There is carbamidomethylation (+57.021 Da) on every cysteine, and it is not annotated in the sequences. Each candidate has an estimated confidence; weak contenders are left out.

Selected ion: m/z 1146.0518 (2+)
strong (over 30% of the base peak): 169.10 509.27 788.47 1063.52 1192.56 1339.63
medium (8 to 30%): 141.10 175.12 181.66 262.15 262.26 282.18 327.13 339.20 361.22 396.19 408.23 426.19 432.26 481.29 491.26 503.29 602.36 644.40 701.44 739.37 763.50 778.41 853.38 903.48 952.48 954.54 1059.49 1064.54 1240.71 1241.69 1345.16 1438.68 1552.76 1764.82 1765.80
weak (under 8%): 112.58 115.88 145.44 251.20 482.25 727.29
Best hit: PALGSTPDNVFECDSVVAAVSR
How sure: 0.99
Modifications: only the fixed ones
Chemical formula: C97H155N27O35S
Error: -0.4 ppm
Intensity explained: 67%
Cleavages seen: 16 of 21
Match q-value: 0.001
Source protein: ESX-5 secretion system protein EccC5 (eccC5, P9WNA5)
Residues: 1093-1114
Organism: Mycobacterium tuberculosis
Residues whose order the peaks leave open: P1-A2, S5-T6, P7-D8, N9-V10, S15-V16
Peaks accounted for: a2 = 141.10 | b2 = 169.10 | y1 = 175.12 | y2 = 262.15 | b3 = 282.18 | internal PDN = 327.13 | b4 = 339.20 | y3 = 361.22 | b5-H2O = 408.23 | y4 = 432.26 | y5 = 503.29 | b6-H2O = 509.27 | y6 = 602.36 | b8 = 739.37 | y8 = 788.47 | y9 = 903.48 | b10 = 952.48 | y10 = 1063.52 | y11 = 1192.56 | y12 = 1339.63 | y14 = 1552.76 | y16 = 1764.82

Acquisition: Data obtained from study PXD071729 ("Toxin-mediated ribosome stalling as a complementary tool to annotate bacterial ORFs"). The specimen is from Mycobacterium tuberculosis H37Rv. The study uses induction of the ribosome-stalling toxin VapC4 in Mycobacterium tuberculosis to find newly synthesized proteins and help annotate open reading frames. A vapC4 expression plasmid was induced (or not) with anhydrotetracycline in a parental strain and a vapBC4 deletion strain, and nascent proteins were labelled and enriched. Enzyme used for proteolysis: trypsin. Tandem mass spectra were obtained on Orbitrap Eclipse.